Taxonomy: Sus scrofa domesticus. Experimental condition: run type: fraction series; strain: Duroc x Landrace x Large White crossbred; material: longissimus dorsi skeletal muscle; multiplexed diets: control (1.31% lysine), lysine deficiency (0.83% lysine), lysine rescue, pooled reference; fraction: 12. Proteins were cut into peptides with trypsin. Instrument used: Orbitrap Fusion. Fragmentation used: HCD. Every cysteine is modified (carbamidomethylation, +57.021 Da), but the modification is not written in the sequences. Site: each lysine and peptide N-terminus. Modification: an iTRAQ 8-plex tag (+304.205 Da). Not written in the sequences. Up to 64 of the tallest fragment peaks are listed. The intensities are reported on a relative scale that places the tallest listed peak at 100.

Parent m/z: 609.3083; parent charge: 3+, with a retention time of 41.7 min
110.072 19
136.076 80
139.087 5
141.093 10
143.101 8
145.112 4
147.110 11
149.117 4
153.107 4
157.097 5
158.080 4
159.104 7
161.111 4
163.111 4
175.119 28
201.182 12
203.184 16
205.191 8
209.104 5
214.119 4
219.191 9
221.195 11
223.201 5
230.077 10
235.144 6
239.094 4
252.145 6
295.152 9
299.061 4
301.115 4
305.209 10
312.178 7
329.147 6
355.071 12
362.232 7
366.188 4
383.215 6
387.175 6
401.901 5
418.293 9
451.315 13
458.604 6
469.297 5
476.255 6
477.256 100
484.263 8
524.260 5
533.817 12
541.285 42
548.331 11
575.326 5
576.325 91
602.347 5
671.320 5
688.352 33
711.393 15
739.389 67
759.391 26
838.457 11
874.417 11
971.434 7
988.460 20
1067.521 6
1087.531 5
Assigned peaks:
ion	m/z
y1 +R	175.119
y2 +H	312.178
y3 +A	383.215
y4 +T	484.263
y5 +G	541.285
y6 +F	688.352
y7 +A	759.391
y8 +D	874.417
y9 +N	988.460
y10 +V	1087.531
b1 +G	362.232
b2 +D	477.256
b3 +V	576.325
b4 +Y	739.389
b5 +V	838.457
b7 +ND	1067.521
y2-NH3	295.152
y3-NH3	366.188
y5-NH3	524.260
y6-NH3	671.320
y9-NH3	971.434
a3	548.331
int AH	209.104
int VN	214.119
int ND	230.077
int NDA	301.115
int VND	329.147
immonium H	110.072
immonium Y	136.076
First choice: GDVYVNDAFGTAHR
ID confidence: 0.99
Error: -1.7 ppm
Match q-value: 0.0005
Observed mass: 1824.903 Da
Peptide ends: one end was not made by the enzyme